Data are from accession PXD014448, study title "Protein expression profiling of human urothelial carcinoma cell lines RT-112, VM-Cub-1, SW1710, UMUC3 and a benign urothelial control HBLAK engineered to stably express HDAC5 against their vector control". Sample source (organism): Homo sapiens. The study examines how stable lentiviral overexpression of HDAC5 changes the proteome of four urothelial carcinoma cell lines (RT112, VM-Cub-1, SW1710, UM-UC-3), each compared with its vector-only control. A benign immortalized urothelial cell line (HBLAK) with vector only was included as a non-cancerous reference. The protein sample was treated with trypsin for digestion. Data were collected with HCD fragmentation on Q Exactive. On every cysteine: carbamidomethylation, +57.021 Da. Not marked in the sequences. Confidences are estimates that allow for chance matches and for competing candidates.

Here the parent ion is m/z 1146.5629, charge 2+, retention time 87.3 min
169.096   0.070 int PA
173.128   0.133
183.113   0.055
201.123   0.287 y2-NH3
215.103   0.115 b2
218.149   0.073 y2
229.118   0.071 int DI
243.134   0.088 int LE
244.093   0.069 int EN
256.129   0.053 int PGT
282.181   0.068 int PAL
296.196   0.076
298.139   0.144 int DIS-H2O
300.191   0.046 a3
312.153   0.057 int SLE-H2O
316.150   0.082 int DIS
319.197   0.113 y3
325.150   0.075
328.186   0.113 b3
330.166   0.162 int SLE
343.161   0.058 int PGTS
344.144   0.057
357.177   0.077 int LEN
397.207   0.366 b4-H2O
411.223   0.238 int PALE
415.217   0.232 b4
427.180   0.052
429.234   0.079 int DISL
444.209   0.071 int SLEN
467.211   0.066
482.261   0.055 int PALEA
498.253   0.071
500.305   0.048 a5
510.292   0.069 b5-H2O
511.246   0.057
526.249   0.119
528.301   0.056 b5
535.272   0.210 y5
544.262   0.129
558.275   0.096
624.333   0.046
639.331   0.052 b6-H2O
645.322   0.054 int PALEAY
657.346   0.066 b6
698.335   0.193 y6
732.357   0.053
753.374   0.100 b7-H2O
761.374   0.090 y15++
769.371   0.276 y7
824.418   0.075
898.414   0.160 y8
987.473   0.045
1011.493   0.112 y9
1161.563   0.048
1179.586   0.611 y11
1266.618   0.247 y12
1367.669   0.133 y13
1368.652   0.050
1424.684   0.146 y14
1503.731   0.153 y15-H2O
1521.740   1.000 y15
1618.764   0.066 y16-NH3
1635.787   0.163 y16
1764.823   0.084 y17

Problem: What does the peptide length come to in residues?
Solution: Length: 22 residues.

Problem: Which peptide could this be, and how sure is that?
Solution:
#1 VDISLENPGTSPALEAYSETAK: confident